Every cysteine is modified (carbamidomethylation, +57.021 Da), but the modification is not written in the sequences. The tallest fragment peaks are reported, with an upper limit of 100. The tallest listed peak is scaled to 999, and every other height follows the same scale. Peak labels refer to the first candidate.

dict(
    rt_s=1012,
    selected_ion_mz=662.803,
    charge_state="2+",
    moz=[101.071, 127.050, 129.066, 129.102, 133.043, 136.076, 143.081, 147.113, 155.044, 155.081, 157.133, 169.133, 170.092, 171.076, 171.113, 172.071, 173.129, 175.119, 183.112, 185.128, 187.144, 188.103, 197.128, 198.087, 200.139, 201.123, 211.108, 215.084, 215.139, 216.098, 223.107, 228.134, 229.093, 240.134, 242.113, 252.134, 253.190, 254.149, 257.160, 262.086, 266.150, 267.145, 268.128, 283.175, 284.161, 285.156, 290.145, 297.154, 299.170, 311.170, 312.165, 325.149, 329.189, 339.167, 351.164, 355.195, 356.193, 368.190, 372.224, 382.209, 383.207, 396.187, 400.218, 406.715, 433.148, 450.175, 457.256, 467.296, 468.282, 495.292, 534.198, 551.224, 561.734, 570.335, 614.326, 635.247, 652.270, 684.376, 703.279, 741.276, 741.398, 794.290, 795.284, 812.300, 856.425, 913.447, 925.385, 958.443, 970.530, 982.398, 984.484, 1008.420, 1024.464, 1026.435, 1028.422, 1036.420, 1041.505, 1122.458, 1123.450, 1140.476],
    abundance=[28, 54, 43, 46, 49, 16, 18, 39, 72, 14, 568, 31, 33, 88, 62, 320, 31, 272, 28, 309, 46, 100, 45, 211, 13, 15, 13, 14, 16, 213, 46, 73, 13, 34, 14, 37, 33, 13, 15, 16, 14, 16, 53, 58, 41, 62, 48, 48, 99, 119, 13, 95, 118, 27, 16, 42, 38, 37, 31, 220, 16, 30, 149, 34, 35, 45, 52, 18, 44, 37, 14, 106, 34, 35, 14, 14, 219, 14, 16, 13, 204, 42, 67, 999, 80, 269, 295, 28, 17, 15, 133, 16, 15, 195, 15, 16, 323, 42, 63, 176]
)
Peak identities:
175.119  y1+ +R
290.145  y2+ +D
450.175  y3+ +C
551.224  y4+ +T
652.270  y5+ +T
812.300  y6+ +C
925.385  y7+ +I
1026.435  y8+ +T
1140.476  y9+ +N
185.128  b2+ +AL
299.170  b3+ +N
400.218  b4+ +T
433.148  y3-NH3+
534.198  y4-NH3+
635.247  y5-NH3+
794.290  y6-H2O+
1008.420  y8-H2O+
1122.458  y9-H2O+
1123.450  y9-NH3+
561.734  y9-H2O++
382.209  b4-H2O+
495.292  b5-H2O+
157.133  a2+
372.224  a4+
187.144  internal TI-CO
188.103  internal NT-CO
197.128  internal TI-H2O
198.087  internal NT-H2O
200.139  internal LN-CO
215.139  internal TI
216.098  internal NT
228.134  internal LN
262.086  internal CT
133.043  Imm-C(cam)
Top hit: ALNTICTTCDR (confident, 99%)
PTMs: only the fixed ones
Molecular formula: C51H89N17O20S2
Monoisotopic mass: 1323.5911 Da
Bonds covered: 9 of 10
Taxon: Homo sapiens

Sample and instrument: The sample was obtained from Homo sapiens. Conditions of this sample: run type: fraction series; material: post-mortem brain tissue; clinical group: dementia; fraction: ERLIC fraction 07. The fragments were produced by HCD.